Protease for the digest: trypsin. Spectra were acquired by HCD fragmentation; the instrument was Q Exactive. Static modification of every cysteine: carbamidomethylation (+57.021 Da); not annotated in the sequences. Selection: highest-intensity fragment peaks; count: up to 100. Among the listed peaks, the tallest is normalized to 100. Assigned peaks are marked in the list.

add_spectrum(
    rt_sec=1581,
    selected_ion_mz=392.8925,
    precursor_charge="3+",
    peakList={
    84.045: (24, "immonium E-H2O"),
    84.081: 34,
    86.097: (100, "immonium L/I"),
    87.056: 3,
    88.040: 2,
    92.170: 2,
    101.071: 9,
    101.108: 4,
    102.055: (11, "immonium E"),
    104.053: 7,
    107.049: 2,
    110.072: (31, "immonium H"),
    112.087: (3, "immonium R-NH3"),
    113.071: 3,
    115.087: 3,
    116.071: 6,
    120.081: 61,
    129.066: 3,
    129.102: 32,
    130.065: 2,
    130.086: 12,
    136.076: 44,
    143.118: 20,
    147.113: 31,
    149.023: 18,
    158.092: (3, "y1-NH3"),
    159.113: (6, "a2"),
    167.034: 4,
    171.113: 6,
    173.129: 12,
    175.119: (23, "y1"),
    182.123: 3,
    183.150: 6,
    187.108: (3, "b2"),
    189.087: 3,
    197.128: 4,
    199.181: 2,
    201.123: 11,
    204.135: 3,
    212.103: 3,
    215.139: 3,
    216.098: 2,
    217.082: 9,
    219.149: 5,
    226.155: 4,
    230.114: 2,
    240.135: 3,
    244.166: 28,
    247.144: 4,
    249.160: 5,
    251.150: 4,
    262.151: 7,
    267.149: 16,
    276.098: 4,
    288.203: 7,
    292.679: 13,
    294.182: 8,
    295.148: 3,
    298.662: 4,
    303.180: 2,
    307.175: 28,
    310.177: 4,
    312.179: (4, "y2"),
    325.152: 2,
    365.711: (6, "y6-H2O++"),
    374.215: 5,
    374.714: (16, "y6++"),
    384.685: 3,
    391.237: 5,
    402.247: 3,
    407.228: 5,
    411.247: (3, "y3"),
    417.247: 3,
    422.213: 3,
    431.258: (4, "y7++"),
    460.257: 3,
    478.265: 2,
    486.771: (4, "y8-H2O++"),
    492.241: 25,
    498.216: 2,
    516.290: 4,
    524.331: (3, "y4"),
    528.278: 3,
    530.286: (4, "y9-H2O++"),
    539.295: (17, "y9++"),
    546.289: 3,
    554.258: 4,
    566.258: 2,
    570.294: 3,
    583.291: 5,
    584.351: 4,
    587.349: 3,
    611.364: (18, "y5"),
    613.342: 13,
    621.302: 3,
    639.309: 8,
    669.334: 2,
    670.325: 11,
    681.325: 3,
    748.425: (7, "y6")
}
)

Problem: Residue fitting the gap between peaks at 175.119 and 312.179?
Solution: For a gap of 137.060, the match is histidine (H), with residue mass 137.059.

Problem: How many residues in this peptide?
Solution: The peptide has 10 residues.

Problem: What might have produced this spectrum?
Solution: VSEIHSLVHR, probability 99%

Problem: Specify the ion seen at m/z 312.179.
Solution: What appears at m/z 312.179 is y2, namely the last 2 residues (HR), charge 1+.

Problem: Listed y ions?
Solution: y1, y2, y3, y4, y5, y6, y7 and y9.

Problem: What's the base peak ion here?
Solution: Ion immonium L/I is the peak at m/z 86.097: the immonium ion of leucine or isoleucine.

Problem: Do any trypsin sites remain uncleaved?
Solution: Missed cleavages: none.